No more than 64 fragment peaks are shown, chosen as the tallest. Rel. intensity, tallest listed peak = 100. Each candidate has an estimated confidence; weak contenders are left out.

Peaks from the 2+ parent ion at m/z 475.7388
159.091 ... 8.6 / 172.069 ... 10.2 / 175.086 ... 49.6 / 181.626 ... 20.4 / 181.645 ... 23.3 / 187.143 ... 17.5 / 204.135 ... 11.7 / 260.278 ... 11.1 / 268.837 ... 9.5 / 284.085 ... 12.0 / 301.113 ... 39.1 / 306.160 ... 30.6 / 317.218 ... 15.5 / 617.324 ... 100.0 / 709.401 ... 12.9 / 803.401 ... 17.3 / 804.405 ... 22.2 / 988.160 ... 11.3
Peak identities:
- 159.09: W immonium
- 204.14: y2
- 301.11: internal GNE
- 306.16: a2
- 317.22: y3
- 617.32: y6
- 803.40: y7
Best hit: FWGNEIGK (prob. 99%)
Mods: none; Error: -2.9 ppm; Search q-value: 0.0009; Protein's organism: Saccharomyces cerevisiae; Stretches of unproven order: G3-E5, G7-K8

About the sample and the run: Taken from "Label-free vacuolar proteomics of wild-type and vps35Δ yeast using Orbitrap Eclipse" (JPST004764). Sample from Saccharomyces cerevisiae. Sample details: strain: BY4741; material: isolated vacuoles; genotype: vps35 deletion; time: stationary phase. Cleaved with trypsin. The spectra come from Orbitrap Eclipse, and fragmentation was by HCD.